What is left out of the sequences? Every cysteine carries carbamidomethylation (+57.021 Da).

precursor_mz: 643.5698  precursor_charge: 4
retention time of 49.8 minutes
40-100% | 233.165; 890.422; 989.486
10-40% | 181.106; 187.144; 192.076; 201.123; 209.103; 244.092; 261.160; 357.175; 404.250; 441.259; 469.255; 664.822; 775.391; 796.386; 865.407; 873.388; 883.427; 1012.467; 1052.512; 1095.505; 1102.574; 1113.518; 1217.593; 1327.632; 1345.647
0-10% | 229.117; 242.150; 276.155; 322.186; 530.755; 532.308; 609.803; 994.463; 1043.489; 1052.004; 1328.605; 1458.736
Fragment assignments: y2 (276.155) | y3 (404.250) | y4 (532.308) | y6 (775.391) | y7 (890.422) | y8 (989.486) | y9 (1102.574) | y10 (1217.593) | y11 (1345.647) | y12 (1458.736) | y18 2+ (1052.004) | b2 (261.160) | b4 (469.255) | b7 (796.386) | b8 (883.427) | b9 (1012.467) | b10 (1113.518) | y7-NH3 (873.388) | y11-H2O (1327.632) | y11-NH3 2+ (664.822) | y18-NH3 2+ (1043.489) | b8-H2O (865.407) | b9-H2O (994.463) | b10-H2O (1095.505) | a2 (233.165) | a4 (441.259) | int. AH-CO (181.106) | int. DL-CO (201.123) | int. AH (209.103) | int. DL (229.117) | int. LQ (242.150) | int. QD (244.092) | int. LAH (322.186) | int. LQD (357.175)
Best candidate: FLAHPTESETLQDLVN[Deamidated]NEQKEK
Chance of being right: 95%
Next best: -
Formula: C111H175N29O41 | Monoisotopic mass: 2570.2500 Da | Error: +0.0 ppm | Backbone bonds with an ion: 15 of 21 | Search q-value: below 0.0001 | From protein: Glycolipid transfer protein domain-containing protein (SMACR_01205, A0A8S8ZVZ2) | Residues: 75-96 | Species: Sordaria macrospora | Observed mass: 2570.250 Da

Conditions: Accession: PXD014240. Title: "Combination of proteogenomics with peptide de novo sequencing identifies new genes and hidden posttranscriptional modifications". Taxonomy: Sordaria macrospora. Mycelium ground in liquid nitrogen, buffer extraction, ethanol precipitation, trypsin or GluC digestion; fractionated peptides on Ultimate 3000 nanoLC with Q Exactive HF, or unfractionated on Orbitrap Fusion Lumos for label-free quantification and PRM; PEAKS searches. Recorded for this sample: strain: R19027 (wild type); genotype: wild type; genome: PRJNA391581; material: mycelium; time: 7 days; medium: BMM liquid medium; method: trypsin digestion, pH 8. Protease for the digest: trypsin.